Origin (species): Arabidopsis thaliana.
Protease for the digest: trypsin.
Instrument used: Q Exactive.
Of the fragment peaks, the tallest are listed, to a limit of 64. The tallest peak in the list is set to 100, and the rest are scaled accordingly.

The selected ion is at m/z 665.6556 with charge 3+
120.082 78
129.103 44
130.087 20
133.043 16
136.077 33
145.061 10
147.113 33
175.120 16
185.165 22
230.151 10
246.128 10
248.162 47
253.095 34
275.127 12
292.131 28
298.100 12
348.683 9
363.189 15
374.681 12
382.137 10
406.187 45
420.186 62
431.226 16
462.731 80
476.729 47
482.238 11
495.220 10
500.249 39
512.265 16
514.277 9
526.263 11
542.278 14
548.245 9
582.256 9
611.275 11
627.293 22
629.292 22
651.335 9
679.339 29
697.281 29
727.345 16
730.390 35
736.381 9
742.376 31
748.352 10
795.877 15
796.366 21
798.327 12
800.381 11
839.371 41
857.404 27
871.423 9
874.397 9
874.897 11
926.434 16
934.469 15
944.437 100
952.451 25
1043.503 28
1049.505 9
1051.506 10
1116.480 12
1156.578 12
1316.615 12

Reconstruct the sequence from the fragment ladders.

The precursor m/z of 665.6556 at charge 3+ translates to a neutral mass of 1993.945 Da.

Take water plus a proton (19.018) as the start and read the y series from the C-terminus:
y1 147.113: +128.095 = K
y2 248.162: +101.049 = T
y3 363.189: +115.027 = D
y4 500.249: +137.060 = H
y5 629.292: +129.043 = E
y6 742.376: +113.084 = L/I
y7 857.404: +115.028 = D
y8 944.437: +87.033 = S
y9 1043.503: +99.066 = V
y10 1156.578: +113.075 = L/I
y11 1316.615: +160.037 = C(+57.02)
MH+ minus the last y ion: 678.34 = residues left unassigned

Stepping through the b ions from the N-terminus, beginning from a proton (1.007):
b2 145.061: +144.054 = tentatively G + S, order unknown
b3 292.131: +147.070 = F
b5 542.278: +250.147 = tentatively H + L/I, order unknown
b6 679.339: +137.061 = H
b7 839.371: +160.032 = C(+57.02)
b8 952.451: +113.080 = L/I

What the steps support is [144.054 Da]F[250.147 Da]HC(+57.02)LVSDLEHDTK; they leave the rest open. L is written for L/I.

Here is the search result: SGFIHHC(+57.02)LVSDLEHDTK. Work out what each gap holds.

The gap of 144.054 is SG, calculated 144.053.
The gap of 250.147 is IH, calculated 250.143.
Peptide mass: 1993.932 Da (calculated).

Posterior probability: 0.99
Peak assignments: 120.08 [imm. F] | 129.10 [y1-H2O] | 130.09 [y1-NH3] | 133.04 [imm. C(cam)] | 145.06 [b2] | 147.11 [y1] | 230.15 [y2-H2O] | 248.16 [y2] | 253.10 [internal HD] | 275.13 [internal HH] | 292.13 [b3] | 298.10 [internal HC(+57.02)] | 363.19 [y3] | 382.14 [internal EHD] | 420.19 [b7++] | 476.73 [b8++] | 482.24 [y4-H2O] | 495.22 [internal DLEH] | 500.25 [y4] | 514.28 [a5] | 526.26 [b9++] | 542.28 [b5] | 548.25 [internal IHHC(+57.02)] | 611.28 [y5-H2O] | 627.29 [b11++] | 629.29 [y5] | 651.34 [a6] | 679.34 [b6] | 727.35 [y12++] | 742.38 [y6] | 748.35 [b13++] | 795.88 [y13++] | 839.37 [b7] | 857.40 [y7] | 874.40 [b15++] | 874.90 [b15++ 13C] | 926.43 [y8-H2O] | 944.44 [y8] | 952.45 [b8] | 1043.50 [y9] | 1156.58 [y10] | 1316.62 [y11]